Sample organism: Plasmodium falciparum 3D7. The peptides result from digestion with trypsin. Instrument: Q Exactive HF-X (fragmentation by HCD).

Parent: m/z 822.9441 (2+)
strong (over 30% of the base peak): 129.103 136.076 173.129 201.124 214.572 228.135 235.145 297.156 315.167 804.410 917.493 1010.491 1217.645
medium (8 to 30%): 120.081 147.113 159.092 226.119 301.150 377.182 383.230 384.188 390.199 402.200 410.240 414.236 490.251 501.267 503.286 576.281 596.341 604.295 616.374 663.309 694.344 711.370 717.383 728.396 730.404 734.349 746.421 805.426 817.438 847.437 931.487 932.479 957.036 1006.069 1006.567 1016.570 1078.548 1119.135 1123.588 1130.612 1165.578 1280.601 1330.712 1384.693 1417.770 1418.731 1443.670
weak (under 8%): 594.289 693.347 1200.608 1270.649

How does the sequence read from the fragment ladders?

In neutral form, the 2+ precursor at m/z 822.9441 has a mass of 1643.874 Da.

y ladder, starting at 19.018 for water plus a proton, read from the C-terminus:
y1 147.113: +128.095 = K
y 490.251: +343.138 = residues left unassigned
y 604.295: +114.044 = N
y 717.383: +113.088 = L/I
y 804.410: +87.027 = S
y 917.493: +113.083 = L/I
y 1016.570: +99.077 = V
y 1130.612: +114.042 = N
y 1217.645: +87.033 = S
y 1330.712: +113.067 = L/I
From the last y ion to the whole peptide (MH+): 314.17 = a gap that fits K + W (order open)

The b ions, taken from the N-terminus, build up from a proton (1.007):
b2 228.135: +227.128 = a gap that fits A + R, or L/I + N, or Q + V (order open)
b3 315.167: +87.032 = S
b 728.396: +413.229 = residues left unassigned
b 1270.649: +542.253 = residues left unassigned
Delta (MH+ - H2O - last b): 356.22 = residues left unassigned

Between the cleavages of b 1270.649 and y 490.251, by the precursor mass: 115.01 = D
Between the cleavages of b 1270.649 and y 147.113, by the precursor mass: 228.13 = a gap that fits D + L/I, or E + V (order open)

Partial sequence: [gap 227.128]SLSNVLSLND[gap 228.13]K. Each L may be isoleucine.

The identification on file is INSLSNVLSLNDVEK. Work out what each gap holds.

227.128 = IN (calculated 227.127)
228.13 = VE (calculated 228.111)
The peptide's calculated mass is 1643.873 Da.

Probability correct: 99%
Peak annotations: y_8 917.493 | y_7 804.410 | y_11 1217.645 | b_3 315.167 | y_1-H2O 129.103 | b_2 228.135 | b_3-H2O 297.156 | y_10 1130.612 | y_1 147.113 | y_5 604.295 | y_13 1417.770 | y_9 1016.570 | y_6 717.383 | y_4 490.251 | y_12 1330.712 | SNV internal 301.150 | b_4-H2O 410.240 | b_7 728.396 | b_7-NH3 711.370 | NSLS internal 402.200 | LSNV internal 414.236 | b_12 1270.649 | y_11-NH3 1200.608
Further peaks fit a co-eluting peptide: SIYDSFNSNILNEK (2+, m/z 822.40): b_2 201.124 | y_3 390.199 | y_4 503.286 | y_7 817.438 | y_8 931.487 | y_12 1443.670